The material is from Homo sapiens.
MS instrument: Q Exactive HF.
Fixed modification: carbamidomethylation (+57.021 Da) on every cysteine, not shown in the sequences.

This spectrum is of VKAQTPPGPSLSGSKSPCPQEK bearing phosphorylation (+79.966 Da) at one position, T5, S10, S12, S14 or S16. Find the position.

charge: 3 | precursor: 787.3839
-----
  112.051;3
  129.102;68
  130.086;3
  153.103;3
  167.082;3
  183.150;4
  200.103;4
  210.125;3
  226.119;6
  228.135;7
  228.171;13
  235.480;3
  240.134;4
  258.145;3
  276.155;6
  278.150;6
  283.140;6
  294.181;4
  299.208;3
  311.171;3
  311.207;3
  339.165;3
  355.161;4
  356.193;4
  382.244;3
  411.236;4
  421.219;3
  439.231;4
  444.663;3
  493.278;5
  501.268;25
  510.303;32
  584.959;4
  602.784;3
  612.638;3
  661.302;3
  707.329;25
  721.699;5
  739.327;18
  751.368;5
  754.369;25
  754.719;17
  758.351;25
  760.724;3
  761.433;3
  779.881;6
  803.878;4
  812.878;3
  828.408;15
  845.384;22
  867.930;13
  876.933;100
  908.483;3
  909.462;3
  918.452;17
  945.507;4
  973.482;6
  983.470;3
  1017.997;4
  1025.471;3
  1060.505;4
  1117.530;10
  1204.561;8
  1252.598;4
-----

The site is T5, and the peptide is written VKAQT(+79.97)PPGPSLSGSKSPCPQEK. ion(s): y(15)++ at 779.881, y(16)++ at 828.408 and y(17)++ at 876.933 | fits: T5 | does not fit: S10. What is seen for y(16)++ at 828.408, y(17)++ at 876.933 and y(11)+ at 1204.561 fits T5 and does not fit S12. For y(16)++ at 828.408, y(17)++ at 876.933 and y(10)+ at 1117.530, T5 gives a match and placement on S14 gives none.

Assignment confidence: 0.99
Identified fragments:
876.93  y(17)++
129.10  y(1)-H2O+
510.30  b(5)-H3PO4+
758.35  y(6)+
501.27  y(4)+
754.37  y(21)+++
845.38  y(7)+
918.45  y(18)-H3PO4++
754.72  p-H3PO4+++
828.41  y(16)++
867.93  y(17)-H2O++
228.17  b(2)+
1117.53  y(10)+
1204.56  y(11)+
276.16  y(2)+
779.88  y(15)++
226.12  int PQ
973.48  y(8)+
751.37  y(14)++
1060.51  y(9)+
1018.00  y(20)-H3PO4++
200.10  int AQ
355.16  int PQE
945.51  b(10)-H3PO4+
339.17  int PGPS
1025.47  b(10)-H2O+
130.09  y(1)-NH3+
661.30  y(5)+
299.21  b(3)+
602.78  y(11)++
258.15  y(2)-H2O+
761.43  b(8)-H3PO4+